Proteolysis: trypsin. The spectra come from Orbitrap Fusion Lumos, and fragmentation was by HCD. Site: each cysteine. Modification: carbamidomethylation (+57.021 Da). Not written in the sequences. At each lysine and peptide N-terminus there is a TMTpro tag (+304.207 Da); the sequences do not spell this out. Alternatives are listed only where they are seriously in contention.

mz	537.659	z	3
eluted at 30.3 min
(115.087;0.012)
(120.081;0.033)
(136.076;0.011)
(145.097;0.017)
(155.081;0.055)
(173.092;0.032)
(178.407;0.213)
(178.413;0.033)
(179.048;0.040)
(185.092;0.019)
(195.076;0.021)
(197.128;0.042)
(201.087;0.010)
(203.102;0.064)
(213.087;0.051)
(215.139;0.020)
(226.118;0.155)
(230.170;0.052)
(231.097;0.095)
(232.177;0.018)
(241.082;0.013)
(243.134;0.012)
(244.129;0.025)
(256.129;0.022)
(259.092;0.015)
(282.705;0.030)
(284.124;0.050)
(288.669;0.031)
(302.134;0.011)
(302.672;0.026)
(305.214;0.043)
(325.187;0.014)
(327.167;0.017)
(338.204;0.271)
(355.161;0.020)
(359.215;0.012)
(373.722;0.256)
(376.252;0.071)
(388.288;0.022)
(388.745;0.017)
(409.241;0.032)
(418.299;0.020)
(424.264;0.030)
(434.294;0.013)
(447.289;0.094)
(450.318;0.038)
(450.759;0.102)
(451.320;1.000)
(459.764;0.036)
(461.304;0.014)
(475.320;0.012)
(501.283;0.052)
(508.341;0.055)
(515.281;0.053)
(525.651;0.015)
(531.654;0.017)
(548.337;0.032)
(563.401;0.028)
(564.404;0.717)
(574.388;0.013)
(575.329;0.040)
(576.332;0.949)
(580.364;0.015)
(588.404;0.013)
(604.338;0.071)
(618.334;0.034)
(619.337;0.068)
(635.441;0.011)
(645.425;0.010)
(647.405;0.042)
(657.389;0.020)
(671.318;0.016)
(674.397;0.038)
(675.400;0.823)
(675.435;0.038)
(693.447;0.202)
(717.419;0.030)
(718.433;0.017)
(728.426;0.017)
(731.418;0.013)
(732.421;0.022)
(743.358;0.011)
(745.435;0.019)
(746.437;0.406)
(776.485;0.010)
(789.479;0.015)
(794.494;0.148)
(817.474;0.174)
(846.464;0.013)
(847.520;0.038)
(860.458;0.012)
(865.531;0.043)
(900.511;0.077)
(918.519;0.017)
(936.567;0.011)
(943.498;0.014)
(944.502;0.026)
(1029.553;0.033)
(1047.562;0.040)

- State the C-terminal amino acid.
  It is lysine (K).

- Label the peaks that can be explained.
  451.320 y1 +K | 564.404 y2 +I | 282.705 y2++ | 693.447 y3 +E | 794.494 y4 +T | 865.531 y5 +A | 936.567 y6 +A | 376.252 b1 +A | 447.289 b2 +A | 576.332 b3 +E | 675.400 b4 +V | 746.437 b5 +A | 817.474 b6 +A | 918.519 b7 +T | 1047.562 b8 +E | 434.294 y1-NH3 | 675.435 y3-H2O | 776.485 y4-H2O | 388.745 y4-H2O++ | 847.520 y5-H2O | 424.264 y5-H2O++ | 657.389 b4-H2O | 728.426 b5-H2O | 900.511 b7-H2O | 1029.553 b8-H2O | 548.337 a3 | 647.405 a4 | 789.479 a6 | 531.654 parent-H2O+++ | 145.097 internal AT-CO | 155.081 internal AT-H2O | 173.092 internal AT | 201.087 internal AE | 203.102 internal TE-CO | 213.087 internal TE-H2O | 215.139 internal EI-CO | 226.118 internal AAT-H2O | 231.097 internal TE | 243.134 internal EI | 244.129 internal AAT | 284.124 internal ATE-H2O | 302.134 internal ATE | 305.214 cleaved tag

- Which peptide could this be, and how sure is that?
  * AAEVAATEIK (almost certain, 99%)

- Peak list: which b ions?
  b1, b2, b3, b4, b5, b6, b7 and b8.